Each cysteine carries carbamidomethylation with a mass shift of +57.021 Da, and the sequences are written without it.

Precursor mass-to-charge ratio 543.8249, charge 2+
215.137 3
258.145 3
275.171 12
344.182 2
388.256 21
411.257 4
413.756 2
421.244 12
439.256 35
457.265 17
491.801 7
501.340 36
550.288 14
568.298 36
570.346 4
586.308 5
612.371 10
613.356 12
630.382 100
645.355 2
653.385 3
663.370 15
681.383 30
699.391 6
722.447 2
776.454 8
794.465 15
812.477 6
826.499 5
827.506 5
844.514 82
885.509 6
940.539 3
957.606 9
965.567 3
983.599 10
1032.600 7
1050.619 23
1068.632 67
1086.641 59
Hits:
* ELK[hydroxyisobutyryl]ELIQK [85%]
* ELK[hydroxyisobutyryl]ELLQK [5%]
Modifications: hydroxyisobutyrylation on K3
Elemental formula: C49H87N11O16
Calculated mass: 1085.6332 Da
Cleavages seen: 7 of 7
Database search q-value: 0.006
Order not fixed by the main ion series: none
Annotated peaks for the first candidate:
* 215.137 = a2
* 258.145 = y2-NH3
* 275.171 = y2
* 344.182 = internal K[hydroxyisobutyryl]E
* 388.256 = y3
* 413.756 = y6-H2O^2+
* 439.256 = b3-H2O
* 457.265 = b3
* 501.340 = y4
* 568.298 = b4-H2O
* 570.346 = internal LK[hydroxyisobutyryl]EL
* 586.308 = b4
* 612.371 = y5-H2O
* 613.356 = y5-NH3
* 630.382 = y5
* 681.383 = b5-H2O
* 699.391 = b5
* 794.465 = b6-H2O
* 812.477 = b6
* 826.499 = y6-H2O
* 844.514 = y6
* 940.539 = b7
* 957.606 = y7
* 1086.641 = prec

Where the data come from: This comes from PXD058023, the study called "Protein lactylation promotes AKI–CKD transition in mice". The biological material was derived from Mus musculus. Sample details: material: kidney. The digest was prepared with trypsin. The mass spectrometer used for acquisition was timsTOF Pro. Peaks come from MaxQuant's processed lists, in which most multiply charged fragments are given as 1+.